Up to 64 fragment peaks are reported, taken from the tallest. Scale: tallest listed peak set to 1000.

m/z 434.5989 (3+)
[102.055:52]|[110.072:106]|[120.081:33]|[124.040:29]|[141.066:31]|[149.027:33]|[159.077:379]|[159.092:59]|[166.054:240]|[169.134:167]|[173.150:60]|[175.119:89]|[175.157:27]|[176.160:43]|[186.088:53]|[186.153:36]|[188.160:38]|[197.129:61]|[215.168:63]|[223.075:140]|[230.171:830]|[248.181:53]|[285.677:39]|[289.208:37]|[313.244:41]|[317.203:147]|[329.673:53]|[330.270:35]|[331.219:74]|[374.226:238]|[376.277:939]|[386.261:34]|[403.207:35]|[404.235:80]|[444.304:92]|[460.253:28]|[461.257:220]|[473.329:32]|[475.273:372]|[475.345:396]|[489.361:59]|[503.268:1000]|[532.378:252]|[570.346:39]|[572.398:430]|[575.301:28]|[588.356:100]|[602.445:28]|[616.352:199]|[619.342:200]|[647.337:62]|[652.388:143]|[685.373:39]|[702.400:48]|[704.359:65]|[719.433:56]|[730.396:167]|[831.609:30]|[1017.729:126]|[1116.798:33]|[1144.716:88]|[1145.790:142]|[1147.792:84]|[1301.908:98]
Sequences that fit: {"(+229.16)-SGEINPVK(+229.16)": "99%"}
Modified residues: a TMT 6/10/11-plex tag on the N-terminus and a TMT 6/10/11-plex tag on K8 | Molecular formula: C52[13C]8H102N12[15N]2O17 | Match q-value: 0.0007 | Observed mass: 1300.775 Da
Interpreted peaks:
imm. E: 102.055
PV-CO internal: 169.134
PV internal: 197.129
intact tag: 230.171
a1: 289.208
b1: 317.203
b2: 374.226
y1: 376.277
a3: 475.273
y2: 475.345
b3: 503.268
y3: 572.398
a4: 588.356
b4: 616.352
a5: 702.400
b5: 730.396

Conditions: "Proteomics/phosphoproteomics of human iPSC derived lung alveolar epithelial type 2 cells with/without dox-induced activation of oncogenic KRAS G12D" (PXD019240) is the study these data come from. The sample is from Homo sapiens. Experimental condition: strain: iPSC line with NKX2-1 GFP and SFTPC tdTomato reporters; material: iPSC-derived alveolar epithelial type 2 cells; genotype: doxycycline-inducible KRAS G12D in AAVS1; extract: whole proteome; tmt mix: doxycycline vs vehicle. Digest: trypsin. Tandem mass spectra were obtained on Q Exactive HF-X. Charge deconvolution was applied to those fragments whose charge was readable.